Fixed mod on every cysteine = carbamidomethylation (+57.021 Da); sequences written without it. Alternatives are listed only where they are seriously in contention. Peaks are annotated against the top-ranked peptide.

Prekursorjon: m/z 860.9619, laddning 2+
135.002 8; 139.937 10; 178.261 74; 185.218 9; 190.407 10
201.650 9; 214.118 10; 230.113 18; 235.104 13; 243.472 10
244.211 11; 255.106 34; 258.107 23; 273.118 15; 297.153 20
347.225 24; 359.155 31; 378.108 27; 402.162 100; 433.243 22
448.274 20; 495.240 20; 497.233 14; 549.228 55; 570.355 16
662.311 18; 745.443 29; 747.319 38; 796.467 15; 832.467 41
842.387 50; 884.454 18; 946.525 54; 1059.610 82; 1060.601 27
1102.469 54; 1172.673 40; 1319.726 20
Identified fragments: int. QE-CO 230.113; b2-H2O+ 255.106; int. QE 258.107; b2+ 273.118; y3+ 347.225; b3+ 402.162; y4+ 448.274; b4+ 549.228; b5+ 662.311; y7+ 745.443; y8+ 832.467; y9+ 946.525; y10+ 1059.610; y11+ 1172.673
Rank 1: [Carbamyl]-TQEFILNSPTVTSIK
Reliability: probable, 90%
Formula: C76H125N19O26
Calculated mass: 1719.9043 Da
Error: +2.9 ppm
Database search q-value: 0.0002
Precursor neutral mass: 1719.909 Da
Residues whose order the peaks leave open: T1-Q2, P9-V11, S13-K15

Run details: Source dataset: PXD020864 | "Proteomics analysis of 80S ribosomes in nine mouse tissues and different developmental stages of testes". Species: Mus musculus. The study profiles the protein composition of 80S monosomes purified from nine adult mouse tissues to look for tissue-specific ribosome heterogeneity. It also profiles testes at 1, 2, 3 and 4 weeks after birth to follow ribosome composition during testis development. Sample conditions: material: kidney; time: adult; extract: 80S ribosome (monosome) proteins. Enzymatic digestion was performed using trypsin. How were the spectra acquired? On Orbitrap Fusion Lumos, using HCD.